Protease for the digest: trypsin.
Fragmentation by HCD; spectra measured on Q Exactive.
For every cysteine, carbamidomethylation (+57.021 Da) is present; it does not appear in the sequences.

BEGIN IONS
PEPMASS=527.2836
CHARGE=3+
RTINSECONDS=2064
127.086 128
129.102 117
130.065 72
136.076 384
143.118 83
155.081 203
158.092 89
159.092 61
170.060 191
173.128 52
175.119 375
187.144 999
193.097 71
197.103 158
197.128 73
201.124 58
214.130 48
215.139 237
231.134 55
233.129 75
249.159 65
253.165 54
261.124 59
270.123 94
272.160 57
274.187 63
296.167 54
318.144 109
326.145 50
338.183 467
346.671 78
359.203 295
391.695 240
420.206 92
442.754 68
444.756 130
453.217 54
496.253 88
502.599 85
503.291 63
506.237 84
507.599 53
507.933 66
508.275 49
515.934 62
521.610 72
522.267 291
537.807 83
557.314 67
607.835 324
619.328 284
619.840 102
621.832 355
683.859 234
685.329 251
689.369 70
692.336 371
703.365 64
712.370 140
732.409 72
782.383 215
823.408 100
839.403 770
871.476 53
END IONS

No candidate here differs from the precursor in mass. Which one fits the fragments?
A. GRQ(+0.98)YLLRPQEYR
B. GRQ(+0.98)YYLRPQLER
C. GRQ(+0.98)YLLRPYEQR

A, i.e. GRQ(+0.98)YLLRPQEYR.

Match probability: 98%
Marked peaks:
ion	m/z
immonium Y	136.076
y1-NH3	158.092
y1	175.119
b2-NH3	197.103
b2	214.130
b3-NH3	326.145
y2	338.183
y5^2	346.671
b7^2	444.756
b4	506.237
y11^3	508.275
precursor-NH3^3	521.610
y8^2	537.807
b9^2	557.314
b10^2	621.832
y10^2	683.859
y5	692.336
b11^2	703.365
b6	732.409
b7-NH3	871.476